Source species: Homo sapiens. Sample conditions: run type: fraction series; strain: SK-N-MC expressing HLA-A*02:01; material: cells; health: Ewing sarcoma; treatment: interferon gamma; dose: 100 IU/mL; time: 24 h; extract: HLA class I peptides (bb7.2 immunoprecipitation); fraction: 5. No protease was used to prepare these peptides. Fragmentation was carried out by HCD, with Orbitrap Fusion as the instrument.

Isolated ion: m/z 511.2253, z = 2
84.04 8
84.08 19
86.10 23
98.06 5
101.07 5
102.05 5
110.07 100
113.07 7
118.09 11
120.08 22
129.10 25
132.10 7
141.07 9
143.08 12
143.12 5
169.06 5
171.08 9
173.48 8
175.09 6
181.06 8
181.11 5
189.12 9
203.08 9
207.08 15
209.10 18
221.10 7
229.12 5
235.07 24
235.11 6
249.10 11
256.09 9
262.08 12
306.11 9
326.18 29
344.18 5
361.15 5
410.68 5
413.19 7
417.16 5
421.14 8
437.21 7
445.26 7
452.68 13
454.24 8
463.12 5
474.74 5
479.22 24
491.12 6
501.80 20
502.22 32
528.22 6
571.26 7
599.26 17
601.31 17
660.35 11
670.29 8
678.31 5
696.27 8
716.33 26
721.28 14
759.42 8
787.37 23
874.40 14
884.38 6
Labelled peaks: y1 +V at 118.09 | y2 +A at 189.12 | y3 +H at 326.18 | y4 +Q at 454.24 | y5 +F at 601.31 | y6 +D at 716.33 | y7 +A at 787.37 | y8 +S at 874.40 | b2 +M[+15.9949]S at 235.07 | b3 +A at 306.11 | b4 +D at 421.14 | b6 +FQ at 696.27 | b7++ +H at 417.16 | b8++ +A at 452.68 | y4-NH3 at 437.21 | b2-CH4SO at 171.08 | a2 at 207.08 | prec-CH4SO++ at 479.22 | prec-H2O++ at 502.22 | int(HA-CO) at 181.11 | int(HA) at 209.10 | int(FQH) at 413.19 | int(DFQH) at 528.22 | immonium Q-NH3 at 84.04 | immonium Q at 101.07 | immonium H at 110.07 | immonium F at 120.08
Rank 1: M[+15.9949]SADFQHAV (prob. 0.99)
Molecular formula: C43H64N12O15S | Calculated mass: 1020.4335 Da | Intensity explained: 58% | Cleavages seen: 8 of 8 | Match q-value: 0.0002 | Taxon: Homo sapiens | Neutral mass: 1020.436 Da | Stretches of unproven order: none